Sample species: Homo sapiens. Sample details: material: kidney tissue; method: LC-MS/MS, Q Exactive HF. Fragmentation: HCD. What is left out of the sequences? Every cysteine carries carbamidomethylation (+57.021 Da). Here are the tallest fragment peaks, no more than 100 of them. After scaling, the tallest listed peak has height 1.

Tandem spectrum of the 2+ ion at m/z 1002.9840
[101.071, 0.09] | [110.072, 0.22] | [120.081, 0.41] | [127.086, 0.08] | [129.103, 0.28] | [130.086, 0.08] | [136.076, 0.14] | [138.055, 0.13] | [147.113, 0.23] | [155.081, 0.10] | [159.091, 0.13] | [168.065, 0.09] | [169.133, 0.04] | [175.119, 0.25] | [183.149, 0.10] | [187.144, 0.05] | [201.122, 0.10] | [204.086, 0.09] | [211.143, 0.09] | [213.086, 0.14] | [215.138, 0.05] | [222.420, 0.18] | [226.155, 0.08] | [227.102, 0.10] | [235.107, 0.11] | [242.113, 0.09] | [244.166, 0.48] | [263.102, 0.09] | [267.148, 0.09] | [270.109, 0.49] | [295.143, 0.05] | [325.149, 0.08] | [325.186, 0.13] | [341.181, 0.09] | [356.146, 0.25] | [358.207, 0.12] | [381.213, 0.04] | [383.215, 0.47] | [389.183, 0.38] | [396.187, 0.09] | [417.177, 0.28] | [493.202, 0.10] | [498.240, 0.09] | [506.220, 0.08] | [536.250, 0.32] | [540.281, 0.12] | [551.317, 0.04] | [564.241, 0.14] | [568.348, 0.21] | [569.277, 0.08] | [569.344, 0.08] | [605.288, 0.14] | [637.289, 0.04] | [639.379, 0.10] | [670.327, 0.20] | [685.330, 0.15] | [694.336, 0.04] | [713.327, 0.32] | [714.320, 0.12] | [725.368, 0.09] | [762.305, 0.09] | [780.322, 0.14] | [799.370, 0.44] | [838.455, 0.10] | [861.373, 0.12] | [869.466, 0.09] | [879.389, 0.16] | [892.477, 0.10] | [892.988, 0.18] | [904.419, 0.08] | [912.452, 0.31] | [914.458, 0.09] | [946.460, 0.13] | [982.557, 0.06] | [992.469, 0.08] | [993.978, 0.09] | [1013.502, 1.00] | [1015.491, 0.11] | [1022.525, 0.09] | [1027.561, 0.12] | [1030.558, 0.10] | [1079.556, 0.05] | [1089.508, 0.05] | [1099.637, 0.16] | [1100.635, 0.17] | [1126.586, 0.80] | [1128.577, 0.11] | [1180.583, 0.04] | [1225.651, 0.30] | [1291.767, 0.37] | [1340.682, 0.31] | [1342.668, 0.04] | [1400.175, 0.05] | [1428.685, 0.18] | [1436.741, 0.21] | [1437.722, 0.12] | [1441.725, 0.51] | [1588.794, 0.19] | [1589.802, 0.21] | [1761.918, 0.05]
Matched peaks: y1 at 175.12; y3 at 383.22; y4 at 498.24; y5 at 569.28; y6 at 670.33; y7 at 799.37; y8 at 912.45; y9 at 1013.50; y10 at 1126.59; y11 at 1225.65; y12 at 1340.68; y13 at 1441.73; y14 at 1588.79; b2 at 155.08; b3 at 270.11; b4 at 417.18; b5 at 564.24; b7 at 780.32; b8 at 879.39; b9 at 992.47; b7-H2O at 762.31; b8-H2O at 861.37; a2 at 127.09; a3 at 242.11; a4 at 389.18; a5 at 536.25; p-H2O++ at 993.98; internal IT-CO at 187.14; internal PD at 213.09; internal IT at 215.14; internal DF-CO at 235.11; internal DF at 263.10; internal FF-CO at 267.15; internal FF at 295.14; Imm-H at 110.07; Imm-F at 120.08; y14 M+1 at 1589.80
Peptide: GPDFFTDVITIETADHAR - 0.99
PTMs: none
Theoretical neutral mass: 2003.9589 Da
Precursor error: -2.7 ppm
Taxon: Homo sapiens
Order not shown by the fragments: G1-P2, H16-A17